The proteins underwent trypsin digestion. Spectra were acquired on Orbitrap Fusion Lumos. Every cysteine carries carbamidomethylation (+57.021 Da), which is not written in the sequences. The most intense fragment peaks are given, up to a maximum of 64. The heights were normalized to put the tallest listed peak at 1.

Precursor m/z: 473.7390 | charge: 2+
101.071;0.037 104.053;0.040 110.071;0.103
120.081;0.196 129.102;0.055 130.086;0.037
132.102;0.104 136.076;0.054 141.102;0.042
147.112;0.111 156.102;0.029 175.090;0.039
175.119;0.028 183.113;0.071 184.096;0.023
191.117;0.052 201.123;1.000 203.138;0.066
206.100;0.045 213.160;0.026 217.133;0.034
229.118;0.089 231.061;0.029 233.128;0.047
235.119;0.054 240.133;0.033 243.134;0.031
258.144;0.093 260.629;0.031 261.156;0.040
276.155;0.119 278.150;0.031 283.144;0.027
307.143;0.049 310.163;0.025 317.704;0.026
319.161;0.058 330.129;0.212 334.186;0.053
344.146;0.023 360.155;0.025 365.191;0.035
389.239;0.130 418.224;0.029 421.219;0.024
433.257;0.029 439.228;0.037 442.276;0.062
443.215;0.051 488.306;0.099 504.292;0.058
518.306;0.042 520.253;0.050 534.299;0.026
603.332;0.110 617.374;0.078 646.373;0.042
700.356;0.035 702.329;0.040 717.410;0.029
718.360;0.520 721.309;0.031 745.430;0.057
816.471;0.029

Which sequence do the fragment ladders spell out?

A precursor at m/z 473.7390 with charge 2+ means a neutral mass of 945.463 Da.

For the y series, read from the C-terminus and start from water plus a proton (19.018):
y1 147.112: +128.094 = K
y2 276.155: +129.043 = E
y3 389.239: +113.084 = L/I
y4 488.306: +99.067 = V
y5 603.332: +115.026 = D
y6 718.360: +115.028 = D
The gap from the last y ion to the whole peptide (MH+) is 228.11, which corresponds to a gap that may be D + L/I, or E + V, or M + P (this step gives no order)

b ladder, starting at 1.007 for a proton, read from the N-terminus:
b2 229.118: +228.111 = a gap that may be D + L/I, or E + V, or M + P (this step gives no order)
b3 344.146: +115.028 = D

Reading, N- to C-terminus: [228.111]DDVLEK (unresolved stretches are given as masses). L is written for L/I.

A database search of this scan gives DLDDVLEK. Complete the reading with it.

The gap of 228.111 is DL, calculated 228.111.
Calculated mass 945.465 Da; observed 945.463 Da.

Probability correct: 99%
Labelled peaks: 129.102 [y1-H2O]; 130.086 [y1-NH3]; 147.112 [y1]; 201.123 [a2]; 213.160 [internal VL]; 229.118 [b2]; 231.061 [internal DD]; 243.134 [internal LE]; 258.144 [y2-H2O]; 276.155 [y2]; 330.129 [internal DDV]; 344.146 [b3]; 389.239 [y3]; 443.215 [internal LDDV]; 488.306 [y4]; 603.332 [y5]; 700.356 [y6-H2O]; 718.360 [y6]